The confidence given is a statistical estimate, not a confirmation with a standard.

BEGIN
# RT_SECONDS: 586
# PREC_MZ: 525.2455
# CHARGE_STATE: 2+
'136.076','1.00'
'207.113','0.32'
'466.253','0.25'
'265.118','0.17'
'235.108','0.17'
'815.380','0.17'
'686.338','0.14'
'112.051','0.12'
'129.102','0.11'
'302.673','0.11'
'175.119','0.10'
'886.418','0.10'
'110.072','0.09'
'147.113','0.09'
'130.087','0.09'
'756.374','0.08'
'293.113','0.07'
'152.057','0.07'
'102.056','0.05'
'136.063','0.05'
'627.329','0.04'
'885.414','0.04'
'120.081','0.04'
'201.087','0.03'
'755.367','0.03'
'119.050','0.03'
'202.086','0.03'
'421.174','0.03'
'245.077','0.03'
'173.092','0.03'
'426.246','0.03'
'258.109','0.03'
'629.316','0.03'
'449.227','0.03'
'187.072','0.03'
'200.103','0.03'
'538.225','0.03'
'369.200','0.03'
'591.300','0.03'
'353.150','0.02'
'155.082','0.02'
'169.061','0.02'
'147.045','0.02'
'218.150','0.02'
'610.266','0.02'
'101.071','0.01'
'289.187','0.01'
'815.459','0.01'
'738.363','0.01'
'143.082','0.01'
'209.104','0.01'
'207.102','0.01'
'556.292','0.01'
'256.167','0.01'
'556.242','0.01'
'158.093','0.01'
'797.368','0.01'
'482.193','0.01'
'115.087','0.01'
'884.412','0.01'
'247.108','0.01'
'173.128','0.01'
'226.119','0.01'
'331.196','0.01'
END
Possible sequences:
- YAEGYPGHR [99%]
PTMs: none; Molecular formula: C47H64N14O14; Monoisotopic mass: 1048.4726 Da; Error: +3.6 ppm; Backbone bonds with an ion: 7 of 8; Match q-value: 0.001
Identified fragments: y1+ (175.12) | y3+ (369.20) | y4+ (466.25) | y5+ (629.32) | y6+ (686.34) | y7+ (815.38) | y8+ (886.42) | b2+ (235.11) | b4+ (421.17) | y1-NH3+ (158.09) | y4-NH3+ (449.23) | y7-H2O+ (797.37) | a2+ (207.11) | int PG (155.08) | int EG-H2O (169.06) | int AE-CO (173.09) | int EG (187.07) | int AE (201.09) | int AEG (258.11) | imm. E (102.06) | imm. H (110.07) | imm. Y (136.08)

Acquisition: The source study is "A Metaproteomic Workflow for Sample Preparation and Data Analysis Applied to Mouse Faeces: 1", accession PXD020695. The sample: organism: mouse gut metagenome; material: faeces. Proteins were digested with trypsin. Run on Q Exactive HF, fragmented with HCD.